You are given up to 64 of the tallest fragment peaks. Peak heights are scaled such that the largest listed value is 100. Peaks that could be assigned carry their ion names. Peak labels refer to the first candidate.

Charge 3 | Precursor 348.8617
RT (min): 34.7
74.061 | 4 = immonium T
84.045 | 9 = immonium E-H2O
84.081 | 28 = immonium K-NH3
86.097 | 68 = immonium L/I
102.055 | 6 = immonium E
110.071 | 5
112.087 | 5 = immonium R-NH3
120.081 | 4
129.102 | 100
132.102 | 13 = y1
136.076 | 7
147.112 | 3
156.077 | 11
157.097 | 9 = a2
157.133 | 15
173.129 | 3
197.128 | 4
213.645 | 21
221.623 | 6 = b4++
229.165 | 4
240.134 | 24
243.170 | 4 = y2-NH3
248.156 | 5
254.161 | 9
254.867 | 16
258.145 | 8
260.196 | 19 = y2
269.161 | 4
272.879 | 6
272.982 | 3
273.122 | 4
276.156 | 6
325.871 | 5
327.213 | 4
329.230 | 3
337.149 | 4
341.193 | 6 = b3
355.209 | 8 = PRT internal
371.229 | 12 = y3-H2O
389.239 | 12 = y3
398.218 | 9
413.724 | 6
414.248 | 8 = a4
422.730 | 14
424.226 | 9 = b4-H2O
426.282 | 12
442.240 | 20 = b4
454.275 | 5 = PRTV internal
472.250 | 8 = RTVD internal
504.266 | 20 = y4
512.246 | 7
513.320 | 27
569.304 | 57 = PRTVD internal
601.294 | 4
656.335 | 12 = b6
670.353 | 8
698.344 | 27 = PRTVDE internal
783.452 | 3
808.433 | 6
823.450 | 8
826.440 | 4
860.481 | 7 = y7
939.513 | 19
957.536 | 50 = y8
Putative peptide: SPRTVDEKL, probability 0.99
PTMs: none; Calculated monoisotopic mass: 1043.5611 Da; Mass error: +2.1 ppm; Backbone bonds with an ion: 8 of 8; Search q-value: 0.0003; Protein match: KAT8 regulatory NSL complex subunit 1-like protein (KANSL1L, A0AUZ9); Protein positions: 32-40; Species: Homo sapiens

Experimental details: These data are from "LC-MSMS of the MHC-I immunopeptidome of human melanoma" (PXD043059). The sample analysed here came from Homo sapiens. Experimental condition: extract: MHC class I immunoprecipitated peptides. The experiment did not involve protease digestion of the sample. Note that the instrument was orbitrap.